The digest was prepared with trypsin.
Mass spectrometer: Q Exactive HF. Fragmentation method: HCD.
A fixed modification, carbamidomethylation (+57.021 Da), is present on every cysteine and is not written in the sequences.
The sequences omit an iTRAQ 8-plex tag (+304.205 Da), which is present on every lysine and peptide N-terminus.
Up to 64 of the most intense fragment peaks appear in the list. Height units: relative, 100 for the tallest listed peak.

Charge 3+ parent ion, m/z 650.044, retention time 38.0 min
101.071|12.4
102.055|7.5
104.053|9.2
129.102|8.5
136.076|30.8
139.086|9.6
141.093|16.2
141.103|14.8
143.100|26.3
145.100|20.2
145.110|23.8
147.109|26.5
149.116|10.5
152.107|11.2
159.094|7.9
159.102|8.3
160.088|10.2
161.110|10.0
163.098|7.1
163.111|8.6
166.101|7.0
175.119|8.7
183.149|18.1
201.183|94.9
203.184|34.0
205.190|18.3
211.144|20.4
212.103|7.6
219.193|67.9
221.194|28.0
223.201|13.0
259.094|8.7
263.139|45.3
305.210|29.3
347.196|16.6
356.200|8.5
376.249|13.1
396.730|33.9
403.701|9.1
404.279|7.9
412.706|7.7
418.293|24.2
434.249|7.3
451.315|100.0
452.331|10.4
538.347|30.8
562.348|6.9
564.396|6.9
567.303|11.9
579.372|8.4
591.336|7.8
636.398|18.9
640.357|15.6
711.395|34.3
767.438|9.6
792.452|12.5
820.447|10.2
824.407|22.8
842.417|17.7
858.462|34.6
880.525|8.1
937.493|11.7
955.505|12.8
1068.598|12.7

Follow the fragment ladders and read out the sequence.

Taking the precursor at m/z 650.044 with its charge of 3+, we get a neutral mass of 1947.110 Da.

For the y series, read from the C-terminus and start from water plus a proton (19.018):
y1 451.315: +432.297 = K(+304.21)
y2 579.372: +128.057 = Q
y3 636.398: +57.026 = G
y4 767.438: +131.040 = M
y5 880.525: +113.087 = L/I
Whole peptide (MH+) minus the last y ion: 1067.59 = a gap of unknown composition

The b-ion series, read from the N-terminus, with a start of 1.007 (one proton):
b1 376.249: +375.242 = A with the terminal +304.21
b3 640.357: +264.108 = a gap, perhaps T + Y
b4 711.395: +71.038 = A
b5 858.462: +147.067 = F
b6 955.505: +97.043 = P
b7 1068.598: +113.093 = L/I

Result: A(264.108 Da)AFPLLMGQK, incomplete where a mass is shown. L stands for leucine or isoleucine, which have the same mass.

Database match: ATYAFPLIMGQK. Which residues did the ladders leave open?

264.108 Da is TY, whose residues add up to 264.111.
Calculated mass 1947.111 Da; observed 1947.110 Da.

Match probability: 0.99
Explained peaks:
y1	451.315
b5	858.462
b4	711.395
imm(Y)	136.076
cleaved tag	305.210
y3	636.398
b3	640.357
b1	376.249
b6	955.505
b7	1068.598
imm(Q)	101.071
b6-H2O	937.493
y4	767.438
imm(M)	104.053
y2	579.372
y5	880.525
y2-NH3	562.348